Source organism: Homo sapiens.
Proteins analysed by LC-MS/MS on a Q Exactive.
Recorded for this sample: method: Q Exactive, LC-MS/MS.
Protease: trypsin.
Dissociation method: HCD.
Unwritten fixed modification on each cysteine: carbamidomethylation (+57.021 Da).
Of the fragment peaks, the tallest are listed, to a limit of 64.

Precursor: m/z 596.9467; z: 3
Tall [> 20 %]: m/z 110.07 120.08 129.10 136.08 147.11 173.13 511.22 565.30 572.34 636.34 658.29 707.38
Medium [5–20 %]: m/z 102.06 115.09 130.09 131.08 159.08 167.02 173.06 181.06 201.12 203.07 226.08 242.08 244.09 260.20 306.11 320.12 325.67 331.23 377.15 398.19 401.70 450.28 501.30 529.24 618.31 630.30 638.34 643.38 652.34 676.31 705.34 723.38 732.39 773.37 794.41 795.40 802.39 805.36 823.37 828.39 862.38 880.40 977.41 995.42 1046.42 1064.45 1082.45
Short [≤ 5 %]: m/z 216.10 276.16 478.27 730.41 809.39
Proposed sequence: ENERFFGDSAASM(+15.99)AIK
Est. probability: 0.99
Modified residues: oxidation on M13
Formula: C76H117N21O27S
Calculated mass: 1787.8148 Da
Precursor mass error: +1.9 ppm
Taxon: Homo sapiens
Order not fixed by the main ion series: E1-N2, E3-R4
Peak annotations: 147.11 [y1 +K], 260.20 [y2 +I], 331.23 [y3 +A], 478.27 [y4 +M(+15.99)], 565.30 [y5 +S], 636.34 [y6 +A], 707.38 [y7 +A], 794.41 [y8 +S], 773.37 [y14²⁺], 244.09 [b2 +EN], 529.24 [b4 +ER], 676.31 [b5 +F], 823.37 [b6 +F], 880.40 [b7 +G], 995.42 [b8 +D], 1082.45 [b9 +S], 129.10 [y1-H2O], 130.09 [y1-NH3], 501.30 [y5-CH4SO], 572.34 [y6-CH4SO], 643.38 [y7-CH4SO], 730.41 [y8-CH4SO], 226.08 [b2-H2O], 511.22 [b4-H2O], 658.29 [b5-H2O], 805.36 [b6-H2O], 862.38 [b7-H2O], 977.41 [b8-H2O], 1064.45 [b9-H2O], 102.06 [a1], 216.10 [a2], 131.08 [SA-CO internal], 159.08 [SA internal], 173.06 [GD internal], 203.07 [DS internal], 306.11 [ASM(+15.99) internal], 320.12 [FGD internal], 377.15 [AASM(+15.99) internal], 120.08 [imm(F)]